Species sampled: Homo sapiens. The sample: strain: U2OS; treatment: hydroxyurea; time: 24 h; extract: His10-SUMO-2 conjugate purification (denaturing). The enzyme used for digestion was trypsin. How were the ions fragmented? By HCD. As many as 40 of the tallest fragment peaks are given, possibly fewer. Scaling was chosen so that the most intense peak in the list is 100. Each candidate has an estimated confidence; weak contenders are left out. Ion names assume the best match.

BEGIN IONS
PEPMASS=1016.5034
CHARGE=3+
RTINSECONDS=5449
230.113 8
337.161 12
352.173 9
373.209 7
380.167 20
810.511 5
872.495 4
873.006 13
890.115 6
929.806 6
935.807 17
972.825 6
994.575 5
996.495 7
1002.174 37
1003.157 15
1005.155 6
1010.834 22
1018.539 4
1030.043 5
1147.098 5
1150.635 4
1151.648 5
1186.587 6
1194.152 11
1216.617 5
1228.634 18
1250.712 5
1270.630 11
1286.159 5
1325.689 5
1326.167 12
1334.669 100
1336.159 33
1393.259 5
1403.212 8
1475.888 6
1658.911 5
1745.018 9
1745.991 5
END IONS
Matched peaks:
1030.043 → y18²⁺
1147.098 → y20²⁺
1228.634 → y21²⁺
1286.159 → y22²⁺
1334.669 → y23²⁺
890.115 → y23³⁺
1403.212 → y24²⁺
935.807 → y24³⁺
380.167 → b3
1325.689 → y23-H2O²⁺
1326.167 → y23-NH3²⁺
230.113 → b4-H2O²⁺
352.173 → a3
1010.834 → parent-NH3³⁺
Peptide: [Carbamyl]-AQHPDYSFGELSRLVGTEWRNLETAK
ID confidence: 0.60
Precursor neutral mass: 3046.488 Da